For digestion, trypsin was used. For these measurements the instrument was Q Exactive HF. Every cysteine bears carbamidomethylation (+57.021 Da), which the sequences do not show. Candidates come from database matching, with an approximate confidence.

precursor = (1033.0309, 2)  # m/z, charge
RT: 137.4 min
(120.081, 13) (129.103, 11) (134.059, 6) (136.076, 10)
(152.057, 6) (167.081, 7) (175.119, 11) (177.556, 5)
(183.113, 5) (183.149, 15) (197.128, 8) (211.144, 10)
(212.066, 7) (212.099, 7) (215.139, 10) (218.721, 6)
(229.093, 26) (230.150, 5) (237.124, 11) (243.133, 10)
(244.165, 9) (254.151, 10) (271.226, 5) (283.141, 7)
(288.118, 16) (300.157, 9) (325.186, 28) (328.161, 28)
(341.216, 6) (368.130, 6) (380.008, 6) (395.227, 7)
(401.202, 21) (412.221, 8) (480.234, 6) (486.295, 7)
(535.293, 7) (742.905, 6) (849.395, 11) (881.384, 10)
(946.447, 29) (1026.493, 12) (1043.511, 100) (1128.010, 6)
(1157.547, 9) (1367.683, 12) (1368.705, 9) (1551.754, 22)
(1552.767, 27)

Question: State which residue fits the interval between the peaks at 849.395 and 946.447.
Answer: The residue matching the gap of 97.052 is proline (P), residue mass 97.053.

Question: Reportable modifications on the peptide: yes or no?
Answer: None.

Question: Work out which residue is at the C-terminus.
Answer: Arginine, R.

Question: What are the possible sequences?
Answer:
1. LTGELPSPLNPPPGCAFAAR	confident, 99%

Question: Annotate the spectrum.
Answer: 175.119 (y1); 535.293 (y5); 849.395 (y8); 946.447 (y9); 1043.511 (y10); 1157.547 (y11); 1367.683 (y13); 1551.754 (y15); 215.139 (b2); 401.202 (b4); 1026.493 (y10-NH3); 197.128 (b2-H2O); 254.151 (b3-H2O); 244.165 (a3); 183.149 (internal LP-CO); 211.144 (internal LP); 243.133 (internal EL); 288.118 (internal TGE); 325.186 (internal PLN); 395.227 (internal LPSP); 120.081 (imm. F); 1552.767 (y15+i)

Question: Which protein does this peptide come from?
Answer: Dipeptide ABC transporter, ATP-binding protein (dppF, B4EZ83, Proteus mirabilis), residues 279 to 298.